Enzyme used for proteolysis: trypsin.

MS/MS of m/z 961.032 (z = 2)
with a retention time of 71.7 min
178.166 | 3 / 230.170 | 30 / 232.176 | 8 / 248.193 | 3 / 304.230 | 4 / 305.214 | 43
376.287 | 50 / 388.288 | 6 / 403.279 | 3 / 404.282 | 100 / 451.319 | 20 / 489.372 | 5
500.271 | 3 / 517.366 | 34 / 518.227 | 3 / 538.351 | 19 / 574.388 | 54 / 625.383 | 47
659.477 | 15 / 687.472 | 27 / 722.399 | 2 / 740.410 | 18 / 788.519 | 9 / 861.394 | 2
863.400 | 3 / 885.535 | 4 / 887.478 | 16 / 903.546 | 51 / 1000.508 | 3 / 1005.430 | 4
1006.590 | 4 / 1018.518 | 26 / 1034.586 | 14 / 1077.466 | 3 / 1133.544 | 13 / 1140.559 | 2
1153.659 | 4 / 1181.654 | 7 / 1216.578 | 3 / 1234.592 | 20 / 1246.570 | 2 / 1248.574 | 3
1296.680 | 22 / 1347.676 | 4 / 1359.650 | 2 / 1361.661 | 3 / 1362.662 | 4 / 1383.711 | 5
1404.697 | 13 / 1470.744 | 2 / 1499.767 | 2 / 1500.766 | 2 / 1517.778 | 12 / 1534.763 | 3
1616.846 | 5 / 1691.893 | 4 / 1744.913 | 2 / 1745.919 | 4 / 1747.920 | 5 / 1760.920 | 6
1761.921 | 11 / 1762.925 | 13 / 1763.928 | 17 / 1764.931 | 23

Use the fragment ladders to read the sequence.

Neutral precursor mass: 1920.049 Da, from m/z 961.032 at charge 2+.

The y-ion series, read from the C-terminus, with a start of 19.018 (water plus a proton):
y1 451.319: +432.301 = K(+304.21)
y2 538.351: +87.032 = S
y3 625.383: +87.032 = S
y4 740.410: +115.027 = D
y5 887.478: +147.068 = F
y6 1018.518: +131.040 = M
y7 1133.544: +115.026 = D
y8 1234.592: +101.048 = T
y9 1347.676: +113.084 = L/I
y10 1404.697: +57.021 = G
y11 1517.778: +113.081 = L/I
Going from the last y ion to the whole peptide (MH+): 403.28 = V with the terminal +304.21

The b-ion series, read from the N-terminus, with a start of 1.007 (one proton):
b1 404.282: +403.275 = V with the terminal +304.21
b2 517.366: +113.084 = L/I
b3 574.388: +57.022 = G
b4 687.472: +113.084 = L/I
b5 788.519: +101.047 = T
b6 903.546: +115.027 = D
b7 1034.586: +131.040 = M
b8 1181.654: +147.068 = F
b9 1296.680: +115.026 = D
b10 1383.711: +87.031 = S
b11 1470.744: +87.033 = S
MH+ minus water minus the last b ion: 432.30 = K(+304.21)

Answer: the peptide is (+304.21)-VLGITDMFDSSK(+304.21), with calculated mass 1920.052 Da. Caveat: nothing in these steps tells L from I.

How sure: confident, 99%
Peak assignments:
| m/z | ion |
|---|---|
| 404.282 | b1 |
| 574.388 | b3 |
| 903.546 | b6 |
| 376.287 | a1 |
| 625.383 | y3 |
| 305.214 | intact tag |
| 517.366 | b2 |
| 687.472 | b4 |
| 1018.518 | y6 |
| 1296.680 | b9 |
| 1234.592 | y8 |
| 451.319 | y1 |
| 538.351 | y2 |
| 740.410 | y4 |
| 887.478 | y5 |
| 659.477 | a4 |
| 1034.586 | b7 |
| 1404.697 | y10 |
| 1133.544 | y7 |
| 1517.778 | y11 |
| 788.519 | b5 |
| 1181.654 | b8 |
| 489.372 | a2 |
| 1383.711 | b10 |
| 885.535 | b6-H2O |
| 1006.590 | a7 |
| 1153.659 | a8 |
| 1347.676 | y9 |
| 1216.578 | y8-H2O |
| 1000.508 | y6-H2O |
| 1500.766 | y11-NH3 |
| 722.399 | y4-H2O |
| 1470.744 | b11 |
| 1499.767 | y11-H2O |